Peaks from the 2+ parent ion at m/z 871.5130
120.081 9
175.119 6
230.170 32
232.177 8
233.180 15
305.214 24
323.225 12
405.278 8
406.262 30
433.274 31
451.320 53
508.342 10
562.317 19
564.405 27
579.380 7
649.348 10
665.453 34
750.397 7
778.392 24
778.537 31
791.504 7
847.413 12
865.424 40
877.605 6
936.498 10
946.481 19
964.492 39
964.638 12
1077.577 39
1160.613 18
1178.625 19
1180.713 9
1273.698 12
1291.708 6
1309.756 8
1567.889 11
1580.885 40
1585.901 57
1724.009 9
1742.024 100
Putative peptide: (+304.21)-QESESVLTLK(+304.21) - 0.99
Modifications: a TMTpro tag on the N-terminus and a TMTpro tag on K10; Molecular formula: C64[13C]14H134N14[15N]4O25; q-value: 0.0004; Protein match: Serine/threonine-protein phosphatase 2B catalytic subunit gamma isoform (PPP3CC, P48454); Protein positions: 409-418; Measured neutral mass: 1741.011 Da; Order not shown by the fragments: none
Marked peaks: {"451.320": "y1 +K(+304.21)", "564.405": "y2 +L", "665.453": "y3 +T", "778.537": "y4 +L", "877.605": "y5 +V", "964.638": "y6 +S", "1180.713": "y8 +SE", "1309.756": "y9 +E", "433.274": "b1 +(+304.21)-Q", "562.317": "b2 +E", "649.348": "b3 +S", "778.392": "b4 +E", "865.424": "b5 +S", "964.492": "b6 +V", "1077.577": "b7 +L", "1178.625": "b8 +T", "1291.708": "b9 +L", "847.413": "b5-18", "946.481": "b6-18", "1160.613": "b8-18", "1273.698": "b9-18", "405.278": "a1", "750.397": "a4", "936.498": "a6", "1742.024": "parent", "305.214": "intact tag"}

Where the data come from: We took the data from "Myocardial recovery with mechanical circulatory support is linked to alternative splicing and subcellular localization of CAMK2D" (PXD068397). The sample was prepared from Homo sapiens. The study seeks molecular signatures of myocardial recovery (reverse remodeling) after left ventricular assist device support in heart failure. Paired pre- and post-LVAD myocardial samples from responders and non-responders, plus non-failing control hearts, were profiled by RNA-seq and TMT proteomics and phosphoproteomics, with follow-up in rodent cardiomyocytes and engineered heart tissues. The peptides come from proteins digested with trypsin. Acquired on Q Exactive HF-X. Peaks come from MaxQuant's processed lists, in which most multiply charged fragments are given as 1+.